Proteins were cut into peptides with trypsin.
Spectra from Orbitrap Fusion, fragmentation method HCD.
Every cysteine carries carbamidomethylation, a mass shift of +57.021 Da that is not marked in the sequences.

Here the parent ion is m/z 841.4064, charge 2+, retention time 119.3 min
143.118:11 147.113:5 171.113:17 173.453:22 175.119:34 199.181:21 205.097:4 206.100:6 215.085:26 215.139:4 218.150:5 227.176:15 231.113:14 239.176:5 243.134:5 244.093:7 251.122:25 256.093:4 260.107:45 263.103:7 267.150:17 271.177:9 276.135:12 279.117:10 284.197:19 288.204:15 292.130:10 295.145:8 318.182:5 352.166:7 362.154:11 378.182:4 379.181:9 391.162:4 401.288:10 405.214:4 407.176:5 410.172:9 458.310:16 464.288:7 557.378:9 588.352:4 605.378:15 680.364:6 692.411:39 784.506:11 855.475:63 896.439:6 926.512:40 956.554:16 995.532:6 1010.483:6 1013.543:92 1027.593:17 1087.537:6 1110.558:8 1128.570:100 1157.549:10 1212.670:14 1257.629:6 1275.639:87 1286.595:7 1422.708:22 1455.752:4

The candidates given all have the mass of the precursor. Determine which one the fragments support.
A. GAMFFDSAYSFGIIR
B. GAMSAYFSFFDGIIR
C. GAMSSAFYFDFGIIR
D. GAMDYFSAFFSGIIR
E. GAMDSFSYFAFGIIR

Chosen: A (GAMFFDSAYSFGIIR).

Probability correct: 99%
Ions assigned:
m/z 175.119: y1
m/z 288.204: y2
m/z 401.288: y3
m/z 458.310: y4
m/z 605.378: y5
m/z 692.411: y6
m/z 855.475: y7
m/z 926.512: y8
m/z 1013.543: y9
m/z 1128.570: y10
m/z 1275.639: y11
m/z 1422.708: y12
m/z 260.107: b3
m/z 407.176: b4
m/z 271.177: y2-17
m/z 588.352: y5-17
m/z 995.532: y9-18
m/z 1110.558: y10-18
m/z 1257.629: y11-18
m/z 379.181: a4
m/z 143.118: internal GI-28
m/z 171.113: internal GI
m/z 199.181: internal II-28
m/z 205.097: internal FG
m/z 227.176: internal II
m/z 251.122: internal MF-28
m/z 263.103: internal FD
m/z 267.150: internal FF-28
m/z 279.117: internal MF
m/z 284.197: internal GII
m/z 292.130: internal SFG
m/z 295.145: internal FF
m/z 318.182: internal FGI
m/z 405.214: internal SFGI
m/z 410.172: internal FFD